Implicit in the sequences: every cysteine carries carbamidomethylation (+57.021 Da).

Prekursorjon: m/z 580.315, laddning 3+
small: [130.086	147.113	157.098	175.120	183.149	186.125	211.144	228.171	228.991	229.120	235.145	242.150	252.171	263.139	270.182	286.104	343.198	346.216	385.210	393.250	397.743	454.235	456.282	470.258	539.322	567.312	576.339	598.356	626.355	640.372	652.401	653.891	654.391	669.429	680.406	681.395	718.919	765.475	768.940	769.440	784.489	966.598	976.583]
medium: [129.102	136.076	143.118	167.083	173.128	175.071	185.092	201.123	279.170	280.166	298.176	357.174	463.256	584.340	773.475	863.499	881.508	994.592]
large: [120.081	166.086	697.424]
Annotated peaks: immonium F 120.081 | y1-H2O 129.102 | y1-NH3 130.086 | y1 147.113 | y7 773.475
Candidate peptides: {"ESTEMFKLPTLTTLK": 0.60, "something else": 0.40}
Neutral mass: 1737.923 Da

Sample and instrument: Proteolysis: trypsin. Fragmentation was carried out by HCD, with Orbitrap Exploris 480 as the instrument.